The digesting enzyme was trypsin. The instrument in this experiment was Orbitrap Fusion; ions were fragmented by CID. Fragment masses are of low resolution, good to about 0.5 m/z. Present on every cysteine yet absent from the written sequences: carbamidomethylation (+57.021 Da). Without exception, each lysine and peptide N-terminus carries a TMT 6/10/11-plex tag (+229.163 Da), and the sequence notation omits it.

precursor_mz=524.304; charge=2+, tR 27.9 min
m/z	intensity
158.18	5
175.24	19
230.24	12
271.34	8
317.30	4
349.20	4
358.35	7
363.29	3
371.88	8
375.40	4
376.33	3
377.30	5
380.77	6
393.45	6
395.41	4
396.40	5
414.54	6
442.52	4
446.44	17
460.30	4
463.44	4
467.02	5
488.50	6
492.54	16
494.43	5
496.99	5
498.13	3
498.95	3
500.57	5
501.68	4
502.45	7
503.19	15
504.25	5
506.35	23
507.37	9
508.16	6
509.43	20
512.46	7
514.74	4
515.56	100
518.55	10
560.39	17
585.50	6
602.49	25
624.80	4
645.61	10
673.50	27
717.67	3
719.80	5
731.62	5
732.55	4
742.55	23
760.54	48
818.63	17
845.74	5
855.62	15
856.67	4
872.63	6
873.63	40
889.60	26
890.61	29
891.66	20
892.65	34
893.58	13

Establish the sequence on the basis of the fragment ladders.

Converting the precursor at m/z 524.304 (2+) to neutral mass gives 1046.593 Da.

y ladder, starting at 19.018 for water plus a proton, read from the C-terminus:
y1 175.24: +156.22 = R
y3 375.40: +200.16 = perhaps A + E, or L/I + S, or T + V (order unknown)
y4 488.50: +113.10 = L/I
y5 602.49: +113.99 = N
y6 731.62: +129.13 = E
From the final y ion to the whole peptide (MH+): 315.98 = S with the terminal +229.16

b series, read from the N-terminus, beginning at a proton (1.007):
b1 317.30: +316.29 = S with the terminal +229.16
b2 446.44: +129.14 = E
b3 560.39: +113.95 = N
b4 673.50: +113.11 = L/I
b5 760.54: +87.04 = S
b6 873.63: +113.09 = L/I
What remains between the final b ion and the whole peptide (MH+, less water)? 155.96 = R

Record: peptide SENLSLR, matched; mass 1046.592 Da, calculated. The masses do not tell L from I, so that choice is not read from the ladders.

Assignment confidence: 0.98
Explained peaks:
- 158.18: y(1)-NH3
- 175.24: y(1)
- 271.34: y(2)-NH3
- 317.30: b(1)
- 358.35: y(3)-NH3
- 375.40: y(3)
- 446.44: b(2)
- 488.50: y(4)
- 515.56: parent-H2O++
- 560.39: b(3)
- 585.50: y(5)-NH3
- 602.49: y(5)
- 673.50: b(4)
- 731.62: y(6)
- 742.55: b(5)-H2O
- 760.54: b(5)
- 855.62: b(6)-H2O
- 873.63: b(6)